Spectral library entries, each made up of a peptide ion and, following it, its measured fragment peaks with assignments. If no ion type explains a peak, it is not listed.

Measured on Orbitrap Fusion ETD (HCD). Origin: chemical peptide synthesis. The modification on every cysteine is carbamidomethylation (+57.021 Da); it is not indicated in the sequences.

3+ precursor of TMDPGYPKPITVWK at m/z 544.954
m=104.053 h=0.022 <imm M>
m=129.102 h=0.096 <y(1)-18>
m=130.087 h=0.036 <y(1)-17>
m=136.076 h=0.053 <imm Y>
m=147.113 h=0.081 <y(1)>
m=155.082 h=0.064 <internal-PG>
m=159.092 h=0.084 <imm W>
m=185.092 h=0.031 <internal-DP-28>
m=201.124 h=0.014 <internal-TV>
m=205.101 h=0.490 <a(2)>
m=213.087 h=0.040 <internal-DP>
m=219.080 h=0.015 <internal-MD-28>
m=226.155 h=0.106 <internal-PK>
m=233.095 h=0.125 <b(2)>
m=247.075 h=0.038 <internal-MD>
m=270.108 h=0.107 <internal-DPG>
m=315.181 h=0.017 <y(2)-18>
m=316.165 h=0.023 <y(2)-17>
m=318.145 h=0.079 <internal-PGY>
m=333.192 h=0.156 <y(2)>
m=348.122 h=0.090 <b(3)>
m=372.227 h=0.028 <y(6)^2>
m=411.259 h=0.014 <internal-PITV>
m=429.249 h=0.040 <y(11)^3>
m=432.258 h=0.021 <y(3)>
m=433.172 h=0.047 <internal-DPGY>
m=484.799 h=0.034 <y(8)^2>
m=533.312 h=0.035 <y(4)>
m=543.293 h=0.014 <internal-PGYPK>
m=566.332 h=0.044 <y(9)^2>
m=594.843 h=0.060 <y(10)^2>
m=634.361 h=0.015 <y(11)-18^2>
m=636.411 h=0.059 <internal-PKPITV>
m=637.406 h=0.014 <internal-PKPITV M+1>
m=643.369 h=1.000 <y(11)^2>
m=665.257 h=0.014 <b(6)>
m=691.882 h=0.021 <y(12)-18^2>
m=692.382 h=0.030 <y(12)-18^2 M+1>
m=700.882 h=0.234 <y(12)^2>
m=743.445 h=0.155 <y(6)>
m=766.404 h=0.063 <y(13)^2>
m=871.538 h=0.018 <y(7)>
m=968.593 h=0.282 <y(8)>
m=1188.676 h=0.022 <y(10)>
Confidence: 99%